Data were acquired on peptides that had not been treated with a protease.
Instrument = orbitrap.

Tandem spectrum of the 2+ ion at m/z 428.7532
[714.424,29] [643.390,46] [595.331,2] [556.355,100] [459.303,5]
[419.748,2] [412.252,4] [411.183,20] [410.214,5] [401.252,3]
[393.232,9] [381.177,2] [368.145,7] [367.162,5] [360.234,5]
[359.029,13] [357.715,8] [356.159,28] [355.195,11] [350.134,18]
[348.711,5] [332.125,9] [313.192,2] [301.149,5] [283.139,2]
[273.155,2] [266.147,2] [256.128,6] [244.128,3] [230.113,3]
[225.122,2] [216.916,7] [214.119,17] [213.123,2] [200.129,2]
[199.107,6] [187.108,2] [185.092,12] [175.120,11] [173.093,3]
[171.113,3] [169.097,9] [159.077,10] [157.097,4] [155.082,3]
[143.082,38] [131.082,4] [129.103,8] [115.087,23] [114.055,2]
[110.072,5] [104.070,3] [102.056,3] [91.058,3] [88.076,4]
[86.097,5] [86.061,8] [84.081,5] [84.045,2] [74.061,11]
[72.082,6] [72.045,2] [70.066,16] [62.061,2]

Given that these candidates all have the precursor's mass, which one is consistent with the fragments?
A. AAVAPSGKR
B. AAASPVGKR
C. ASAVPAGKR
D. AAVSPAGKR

Candidate B. Number of matched b and y ions: 7 for A, 11 for B, 5 for C and 6 for D.

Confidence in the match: firm, 99%
Peak labels: {"immonium P": 70.07, "immonium V": 72.08, "immonium K-NH3": 84.08, "a2": 115.09, "int(VG-CO)": 129.10, "int(AS-CO)": 131.08, "b2": 143.08, "int(VG)": 157.10, "int(AS)": 159.08, "y1": 175.12, "int(SP)": 185.09, "b3": 214.12, "int(AAS)": 230.11, "int(ASP)": 256.13, "a4": 273.16, "b4-H2O": 283.14, "b4": 301.15, "y6-H2O++": 313.19, "y7-H2O++": 348.71, "int(ASPV)": 355.20, "y7++": 357.72, "y3": 360.23, "y8++": 393.23, "precursor-H2O++": 419.75, "y4": 459.30, "y5": 556.36, "y6": 643.39, "y7": 714.42}